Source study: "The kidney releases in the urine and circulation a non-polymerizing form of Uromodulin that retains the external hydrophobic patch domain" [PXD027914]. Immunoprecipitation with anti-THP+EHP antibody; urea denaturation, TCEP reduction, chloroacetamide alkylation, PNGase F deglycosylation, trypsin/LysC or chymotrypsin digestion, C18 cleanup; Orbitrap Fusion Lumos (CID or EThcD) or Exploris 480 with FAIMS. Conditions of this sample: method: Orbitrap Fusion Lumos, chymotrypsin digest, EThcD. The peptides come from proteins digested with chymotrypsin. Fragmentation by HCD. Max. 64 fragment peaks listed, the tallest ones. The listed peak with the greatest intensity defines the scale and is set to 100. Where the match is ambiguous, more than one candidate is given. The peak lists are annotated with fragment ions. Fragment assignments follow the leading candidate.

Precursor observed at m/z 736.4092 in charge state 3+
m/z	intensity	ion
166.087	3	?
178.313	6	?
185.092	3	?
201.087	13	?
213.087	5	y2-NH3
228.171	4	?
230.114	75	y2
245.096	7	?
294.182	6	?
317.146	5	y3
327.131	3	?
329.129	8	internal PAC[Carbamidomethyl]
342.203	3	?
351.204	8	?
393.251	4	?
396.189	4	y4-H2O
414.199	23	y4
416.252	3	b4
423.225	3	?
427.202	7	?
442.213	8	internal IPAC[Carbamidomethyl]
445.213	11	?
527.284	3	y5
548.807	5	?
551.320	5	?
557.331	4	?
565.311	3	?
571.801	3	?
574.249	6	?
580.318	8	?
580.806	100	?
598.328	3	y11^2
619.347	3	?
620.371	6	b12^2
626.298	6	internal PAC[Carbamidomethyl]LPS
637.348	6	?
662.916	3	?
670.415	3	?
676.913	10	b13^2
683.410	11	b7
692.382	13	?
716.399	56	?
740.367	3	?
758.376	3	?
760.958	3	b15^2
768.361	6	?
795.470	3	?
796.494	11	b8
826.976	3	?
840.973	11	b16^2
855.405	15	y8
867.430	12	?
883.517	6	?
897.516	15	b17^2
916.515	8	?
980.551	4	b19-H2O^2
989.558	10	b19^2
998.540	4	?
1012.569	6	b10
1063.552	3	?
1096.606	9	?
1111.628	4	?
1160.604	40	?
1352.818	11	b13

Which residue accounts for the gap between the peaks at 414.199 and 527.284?
The observed gap, 113.085, agrees with the residue mass of leucine or isoleucine (L/I), 113.084.

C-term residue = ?
N = asparagine.

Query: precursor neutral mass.
M = (m/z − 1.00728) × 3 = 2206.206 Da.

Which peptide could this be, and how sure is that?
1. KLSSPAVITDKVIPAC[Carbamidomethyl]LPSPN 99%

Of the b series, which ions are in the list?
b4, b7, b8, b10, b12, b13, b15, b16, b17 and b19.

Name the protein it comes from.
Plasminogen (PLG, P00747), residues 670 to 690.

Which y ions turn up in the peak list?
y2, y3, y4, y5, y8 and y11.

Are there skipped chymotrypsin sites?
missed=1; after L2.